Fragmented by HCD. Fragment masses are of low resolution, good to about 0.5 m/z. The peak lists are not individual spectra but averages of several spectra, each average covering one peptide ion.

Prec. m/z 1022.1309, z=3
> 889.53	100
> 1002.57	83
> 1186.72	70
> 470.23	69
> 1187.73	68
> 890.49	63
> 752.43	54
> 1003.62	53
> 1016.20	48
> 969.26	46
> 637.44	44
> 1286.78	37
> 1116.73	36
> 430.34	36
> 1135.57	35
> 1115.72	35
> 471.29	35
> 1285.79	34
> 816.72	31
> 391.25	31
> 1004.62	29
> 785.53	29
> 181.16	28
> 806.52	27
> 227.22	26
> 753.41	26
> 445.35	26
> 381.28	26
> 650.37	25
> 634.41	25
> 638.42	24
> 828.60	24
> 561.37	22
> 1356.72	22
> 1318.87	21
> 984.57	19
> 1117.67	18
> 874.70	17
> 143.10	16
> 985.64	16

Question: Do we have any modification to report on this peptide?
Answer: Yes, the peptide is modified: carbamidomethylation on C13.

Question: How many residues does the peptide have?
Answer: Its length is 27 residues.

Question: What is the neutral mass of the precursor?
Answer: The m/z less the proton mass (1.00728), all multiplied by 3, is 3063.371 Da.

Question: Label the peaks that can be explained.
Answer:
227.22: b(2)-NH3+
381.28: y(3)+
430.34: b(3)+
445.35: y(8)++
470.23: b(4)-NH3+
634.41: b(5)+
637.44: y(6)+
638.42: y(6)+ iso1
752.43: y(7)+
753.41: y(7)+ iso1
816.72: y(15)++
889.53: y(8)+
984.57: y(9)-H2O+
1002.57: y(9)+
1003.62: y(9)+ iso1
1016.20: precursor-H2O+++
1115.72: y(10)+
1186.72: y(11)+
1285.79: y(12)+
1356.72: y(13)+

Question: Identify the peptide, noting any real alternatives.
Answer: QDWGFYGYITSDC[Carbamidomethyl]DAVAIIHDAQGYAK 0.99

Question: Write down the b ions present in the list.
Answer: b3 and b5.

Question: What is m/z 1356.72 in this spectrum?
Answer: m/z 1356.72 is y(13)+: the last 13 residues (AVAIIHDAQGYAK), charge 1+.

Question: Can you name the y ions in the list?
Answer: y3, y6, y7, y8, y9, y10, y11, y12, y13 and y15.